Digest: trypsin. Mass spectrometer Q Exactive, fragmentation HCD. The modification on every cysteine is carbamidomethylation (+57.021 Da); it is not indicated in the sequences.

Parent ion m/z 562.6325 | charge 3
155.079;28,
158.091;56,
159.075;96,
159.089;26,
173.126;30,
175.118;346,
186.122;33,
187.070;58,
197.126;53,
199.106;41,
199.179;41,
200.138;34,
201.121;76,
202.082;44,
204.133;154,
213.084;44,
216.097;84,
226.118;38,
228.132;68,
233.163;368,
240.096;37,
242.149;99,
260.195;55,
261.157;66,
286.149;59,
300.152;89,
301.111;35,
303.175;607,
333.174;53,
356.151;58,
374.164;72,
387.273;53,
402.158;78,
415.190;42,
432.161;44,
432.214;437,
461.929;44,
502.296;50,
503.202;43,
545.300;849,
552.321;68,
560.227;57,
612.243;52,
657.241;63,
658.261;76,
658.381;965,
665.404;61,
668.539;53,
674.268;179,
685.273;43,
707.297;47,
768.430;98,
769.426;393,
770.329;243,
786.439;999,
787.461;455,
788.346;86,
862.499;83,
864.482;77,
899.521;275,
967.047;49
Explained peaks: 175.118 -> y1, 303.175 -> y2, 432.214 -> y3, 545.300 -> y4, 658.381 -> y5, 786.439 -> y6, 899.521 -> y7, 159.075 -> b2, 374.164 -> b4, 560.227 -> b6, 674.268 -> b7, 158.091 -> y1-NH3, 286.149 -> y2-NH3, 415.190 -> y3-NH3, 768.430 -> y6-H2O, 356.151 -> b4-H2O, 657.241 -> b7-NH3, 770.329 -> b8-NH3, 187.070 -> internal GE, 200.138 -> internal NL-CO, 202.082 -> internal SN, 216.097 -> internal NT, 228.132 -> internal NL, 242.149 -> internal LQ, 301.111 -> internal GEN, 402.158 -> internal NTGE
What it could be:
1. ASNTGENLLQLLEQR, very strong
Modifications: none
Elemental formula: C70H120N22O26
Error: +0.7 ppm
Explained intensity: 67%
Bond coverage: 11 of 14
Precursor neutral mass: 1684.876 Da